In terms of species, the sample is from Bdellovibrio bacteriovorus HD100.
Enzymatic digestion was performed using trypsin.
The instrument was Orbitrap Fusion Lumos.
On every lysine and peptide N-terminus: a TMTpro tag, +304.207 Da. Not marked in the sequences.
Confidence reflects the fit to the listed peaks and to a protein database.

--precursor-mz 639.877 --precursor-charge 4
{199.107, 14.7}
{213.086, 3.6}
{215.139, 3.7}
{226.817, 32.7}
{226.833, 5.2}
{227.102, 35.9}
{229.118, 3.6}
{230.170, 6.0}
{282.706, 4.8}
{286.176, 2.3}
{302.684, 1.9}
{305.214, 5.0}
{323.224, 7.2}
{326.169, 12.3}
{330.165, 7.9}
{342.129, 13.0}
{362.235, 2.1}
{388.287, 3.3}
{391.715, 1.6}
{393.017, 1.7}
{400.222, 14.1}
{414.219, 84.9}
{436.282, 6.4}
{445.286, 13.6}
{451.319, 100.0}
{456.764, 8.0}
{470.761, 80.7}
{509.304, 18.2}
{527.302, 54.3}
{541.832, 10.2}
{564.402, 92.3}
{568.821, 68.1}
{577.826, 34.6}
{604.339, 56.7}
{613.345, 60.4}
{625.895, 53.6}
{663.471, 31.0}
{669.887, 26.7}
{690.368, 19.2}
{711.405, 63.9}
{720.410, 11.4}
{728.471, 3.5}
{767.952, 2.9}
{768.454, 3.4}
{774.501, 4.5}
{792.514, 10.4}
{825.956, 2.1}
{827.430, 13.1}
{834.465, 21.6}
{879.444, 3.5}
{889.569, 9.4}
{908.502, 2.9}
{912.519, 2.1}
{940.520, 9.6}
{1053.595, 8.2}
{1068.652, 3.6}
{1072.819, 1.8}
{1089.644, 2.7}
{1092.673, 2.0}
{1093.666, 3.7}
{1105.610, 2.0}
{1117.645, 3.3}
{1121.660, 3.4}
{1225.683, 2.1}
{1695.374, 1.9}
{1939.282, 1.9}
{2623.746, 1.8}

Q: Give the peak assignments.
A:
| m/z | ion |
|---|---|
| 199.11 | internal PE-CO |
| 213.09 | internal DP |
| 215.14 | internal IT |
| 227.10 | internal PE |
| 229.12 | internal ID |
| 282.71 | y2^2 |
| 286.18 | internal ITA |
| 305.21 | whole tag |
| 326.17 | internal IDP |
| 330.17 | internal TID |
| 342.13 | internal DPE |
| 414.22 | b5^2 |
| 436.28 | y5-H2O^2 |
| 445.29 | y5^2 |
| 451.32 | y1 |
| 470.76 | b6^2 |
| 527.30 | b7^2 |
| 564.40 | y2 |
| 568.82 | b8-H2O^2 |
| 577.83 | b8^2 |
| 604.34 | b9-H2O^2 |
| 613.35 | b9^2 |
| 663.47 | y3 |
| 669.89 | b10^2 |
| 690.37 | b4 |
| 711.41 | b11-H2O^2 |
| 720.41 | b11^2 |
| 767.95 | b12-H2O^2 |
| 768.45 | b12-H2O^2 isotope |
| 774.50 | y4-H2O |
| 792.51 | y4 |
| 825.96 | b13-NH3^2 |
| 827.43 | b5 |
| 834.47 | b13^2 |
| 889.57 | y5 |
| 912.52 | a6 |
| 940.52 | b6 |
| 1053.60 | b7 |
| 1225.68 | b9 |

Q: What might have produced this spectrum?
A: VNGDHLITALTIDPEVLK
Certainty: very strong, 99%

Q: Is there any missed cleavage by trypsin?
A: No missed cleavages.